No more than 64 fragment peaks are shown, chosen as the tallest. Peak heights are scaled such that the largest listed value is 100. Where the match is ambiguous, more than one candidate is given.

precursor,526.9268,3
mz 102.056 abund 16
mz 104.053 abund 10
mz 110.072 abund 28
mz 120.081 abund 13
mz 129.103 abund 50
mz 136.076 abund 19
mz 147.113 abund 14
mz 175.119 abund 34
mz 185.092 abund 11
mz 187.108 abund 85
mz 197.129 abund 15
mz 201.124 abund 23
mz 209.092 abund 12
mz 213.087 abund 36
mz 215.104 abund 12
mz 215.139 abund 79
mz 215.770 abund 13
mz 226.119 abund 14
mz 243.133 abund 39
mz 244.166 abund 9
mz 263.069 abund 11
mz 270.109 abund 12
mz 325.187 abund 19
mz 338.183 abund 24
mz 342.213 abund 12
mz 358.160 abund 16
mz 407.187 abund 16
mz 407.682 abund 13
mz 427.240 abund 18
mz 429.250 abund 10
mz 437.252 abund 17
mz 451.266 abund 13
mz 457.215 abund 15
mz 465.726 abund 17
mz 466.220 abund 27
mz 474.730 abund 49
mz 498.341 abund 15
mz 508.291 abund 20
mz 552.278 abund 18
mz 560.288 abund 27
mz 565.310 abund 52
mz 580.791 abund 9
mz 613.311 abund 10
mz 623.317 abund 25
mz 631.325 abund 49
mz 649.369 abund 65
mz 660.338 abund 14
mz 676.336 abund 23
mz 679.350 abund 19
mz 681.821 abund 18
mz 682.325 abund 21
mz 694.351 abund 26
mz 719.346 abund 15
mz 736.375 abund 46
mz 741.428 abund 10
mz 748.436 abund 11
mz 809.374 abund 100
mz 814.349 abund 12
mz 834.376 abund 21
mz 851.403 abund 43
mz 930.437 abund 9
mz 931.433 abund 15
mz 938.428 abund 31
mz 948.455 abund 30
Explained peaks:
104.05 M immonium
136.08 Y immonium
175.12 y1
226.12 b2-17
270.11 internal-PDG
325.19 b3-17
338.18 y2
342.21 b3
429.25 b4
451.27 y3
465.73 y9-18(2+)
466.22 y9-17(2+)
474.73 y9(2+)
508.29 y4
560.29 b5
565.31 y5
613.31 b6-18
631.33 b6
679.35 y6
719.35 y7-17
736.38 y7
834.38 y8-17
851.40 y8
930.44 y9-18
931.43 y9-17
948.46 y9
Matches:
1. NKVSMAPDGNGGLYR	confident
Modifications: none
Molecular formula: C66H107N21O22S
Bond coverage: 12 of 14
Protein match: UDP-N-acetylhexosamine pyrophosphorylase (Uap1, Q91YN5)
Taxon: Mus musculus
Observed mass: 1577.759 Da
Order taken from the database: N1-V3

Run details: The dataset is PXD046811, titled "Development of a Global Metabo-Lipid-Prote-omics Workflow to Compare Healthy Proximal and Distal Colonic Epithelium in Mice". Sample species: Mus musculus. The sample: genotype: wild type; health: healthy. Digestion was done with trypsin. Mass spectrometer: Q Exactive HF-X. Fragmentation method: HCD.